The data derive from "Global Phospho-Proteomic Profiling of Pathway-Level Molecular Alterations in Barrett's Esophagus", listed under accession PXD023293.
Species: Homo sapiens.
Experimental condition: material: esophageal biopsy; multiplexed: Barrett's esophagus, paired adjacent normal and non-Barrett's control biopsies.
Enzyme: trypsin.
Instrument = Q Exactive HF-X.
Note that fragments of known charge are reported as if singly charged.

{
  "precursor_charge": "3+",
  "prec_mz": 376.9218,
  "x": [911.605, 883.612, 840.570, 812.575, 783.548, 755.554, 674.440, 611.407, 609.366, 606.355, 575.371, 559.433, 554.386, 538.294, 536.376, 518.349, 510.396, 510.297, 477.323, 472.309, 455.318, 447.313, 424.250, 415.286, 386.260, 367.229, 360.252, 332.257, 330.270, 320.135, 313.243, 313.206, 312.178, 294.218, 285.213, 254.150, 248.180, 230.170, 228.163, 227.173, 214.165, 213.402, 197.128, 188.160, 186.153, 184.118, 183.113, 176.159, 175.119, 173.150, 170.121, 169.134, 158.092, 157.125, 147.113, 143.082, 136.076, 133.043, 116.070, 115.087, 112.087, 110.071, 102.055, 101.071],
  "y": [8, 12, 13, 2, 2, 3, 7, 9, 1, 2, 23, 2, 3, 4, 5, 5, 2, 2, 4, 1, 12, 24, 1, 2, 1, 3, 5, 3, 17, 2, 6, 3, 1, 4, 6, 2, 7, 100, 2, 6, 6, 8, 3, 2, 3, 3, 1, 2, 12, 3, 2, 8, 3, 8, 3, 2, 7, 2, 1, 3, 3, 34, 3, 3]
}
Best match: K[TMT6plex]PVGAAK[TMT6plex] (low, 50%) or something unlisted (low, 50%)
Neutral mass: 1127.744 Da
Ion assignments: 228.163 -> b2++, 230.170 -> intact tag, 254.150 -> internal PVG, 330.270 -> a1+, 447.313 -> y2+, 455.318 -> b2+, 518.349 -> y3+, 536.376 -> b3-H2O+, 554.386 -> b3+, 575.371 -> y4+, 611.407 -> b4+, 674.440 -> y5+